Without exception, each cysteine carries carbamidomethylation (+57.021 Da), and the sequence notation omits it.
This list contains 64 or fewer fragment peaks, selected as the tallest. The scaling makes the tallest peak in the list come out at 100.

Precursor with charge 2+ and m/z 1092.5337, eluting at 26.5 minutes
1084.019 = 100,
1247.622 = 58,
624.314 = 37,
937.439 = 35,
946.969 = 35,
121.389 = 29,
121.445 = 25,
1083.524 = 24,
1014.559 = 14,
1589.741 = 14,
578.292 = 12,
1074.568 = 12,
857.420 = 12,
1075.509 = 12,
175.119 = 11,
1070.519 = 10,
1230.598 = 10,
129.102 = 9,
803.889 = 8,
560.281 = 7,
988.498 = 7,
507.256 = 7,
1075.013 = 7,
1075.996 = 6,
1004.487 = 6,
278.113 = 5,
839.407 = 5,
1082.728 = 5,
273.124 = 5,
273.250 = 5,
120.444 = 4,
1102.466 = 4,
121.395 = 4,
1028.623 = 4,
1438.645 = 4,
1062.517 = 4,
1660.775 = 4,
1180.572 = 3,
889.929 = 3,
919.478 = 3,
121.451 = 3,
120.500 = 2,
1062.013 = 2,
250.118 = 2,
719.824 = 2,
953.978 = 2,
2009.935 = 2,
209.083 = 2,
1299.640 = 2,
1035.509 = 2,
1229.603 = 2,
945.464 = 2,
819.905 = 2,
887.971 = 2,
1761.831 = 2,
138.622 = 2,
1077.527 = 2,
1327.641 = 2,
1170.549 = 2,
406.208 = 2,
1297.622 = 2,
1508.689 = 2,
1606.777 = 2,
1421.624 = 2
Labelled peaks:
| m/z | ion |
|---|---|
| 175.119 | y1 |
| 857.420 | y7 |
| 1004.487 | y8 |
| 1247.622 | y10 |
| 624.314 | y10^2 |
| 1606.777 | y13 |
| 803.889 | y13^2 |
| 839.407 | y14^2 |
| 889.929 | y15^2 |
| 953.978 | y16^2 |
| 1035.509 | y17^2 |
| 278.113 | b2 |
| 406.208 | b3 |
| 507.256 | b4 |
| 578.292 | b5 |
| 937.439 | b8 |
| 1180.572 | b10 |
| 1327.641 | b11 |
| 2009.935 | b17 |
| 1229.603 | y10-H2O |
| 1230.598 | y10-NH3 |
| 1589.741 | y13-NH3 |
| 1660.775 | y14-NH3 |
| 1761.831 | y15-NH3 |
| 945.464 | y16-NH3^2 |
| 560.281 | b5-H2O |
| 250.118 | a2 |
| 1299.640 | a11 |
| 1083.524 | prec-H2O^2 |
| 1084.019 | prec-NH3^2 |
Interpretation: NYKTAPFDSRFPNQNQTR
Confidence: 99%
Modified residues: none | Calculated mass: 2183.0508 Da | Matched intensity: 62% | Cleavages seen: 9 of 17 | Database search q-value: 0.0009

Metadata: Biological source: Homo sapiens. Proteins were digested with trypsin. Fragmentation was carried out by HCD, with Q Exactive as the instrument.